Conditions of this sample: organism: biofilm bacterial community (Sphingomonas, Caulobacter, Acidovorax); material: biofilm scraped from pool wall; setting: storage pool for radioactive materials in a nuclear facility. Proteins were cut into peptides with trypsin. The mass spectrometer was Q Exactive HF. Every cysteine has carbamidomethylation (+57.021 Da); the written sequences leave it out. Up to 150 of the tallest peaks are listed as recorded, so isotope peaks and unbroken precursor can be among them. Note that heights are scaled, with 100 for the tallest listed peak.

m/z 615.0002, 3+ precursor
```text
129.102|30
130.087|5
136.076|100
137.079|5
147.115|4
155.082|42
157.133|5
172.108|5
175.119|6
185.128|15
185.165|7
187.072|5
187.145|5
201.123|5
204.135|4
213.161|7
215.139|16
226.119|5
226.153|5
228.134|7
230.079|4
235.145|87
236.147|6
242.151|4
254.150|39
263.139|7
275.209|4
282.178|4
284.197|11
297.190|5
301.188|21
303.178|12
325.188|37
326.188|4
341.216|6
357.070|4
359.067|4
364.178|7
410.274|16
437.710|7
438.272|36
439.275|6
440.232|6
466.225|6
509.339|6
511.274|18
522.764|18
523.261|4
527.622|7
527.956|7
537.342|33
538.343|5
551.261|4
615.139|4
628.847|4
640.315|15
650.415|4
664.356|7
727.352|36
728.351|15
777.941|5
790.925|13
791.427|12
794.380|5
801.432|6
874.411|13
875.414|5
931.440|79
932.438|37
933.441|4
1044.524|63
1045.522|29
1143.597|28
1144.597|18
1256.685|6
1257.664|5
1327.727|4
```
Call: YVPGVALVLGFSEAHQR [0.99]
Modified residues: none
Monoisotopic mass: 1841.9788 Da
Bond coverage: 13 of 16
Order not fixed by the main ion series: Y1-V2, P3-V5
Peak assignments: 136.076: imm(Y), 137.079: imm(Y) iso1, 155.082: internal PG, 157.133: internal AL-28, 175.119: y1, 185.128: internal AL, 185.165: internal LV-28, 213.161: internal LV, 228.134: internal GVA, 235.145: a2, 236.147: a2 iso1, 254.150: internal VPG, 263.139: b2, 284.197: internal VAL, 303.178: y2, 325.188: internal PGVA, 326.188: internal PGVA iso1, 341.216: internal GVAL, 364.178: y6^2+, 437.710: y7^2+, 438.272: internal PGVAL, 439.275: internal PGVAL iso1, 440.232: y3, 466.225: y8^2+, 511.274: y4, 522.764: y9^2+, 523.261: y9^2+ iso1, 527.622: y15^3+, 527.956: y15^3+ iso1, 537.342: internal PGVALV, 538.343: internal PGVALV iso1, 628.847: y11^2+, 640.315: y5, 664.356: y12^2+, 727.352: y6, 728.351: y6 iso1, 790.925: y15^2+, 791.427: y15^2+ iso1, 874.411: y7, 875.414: y7 iso1, 931.440: y8, 932.438: y8 iso1, 933.441: y8 iso2, 1044.524: y9, 1045.522: y9 iso1, 1143.597: y10, 1144.597: y10 iso1, 1256.685: y11, 1327.727: y12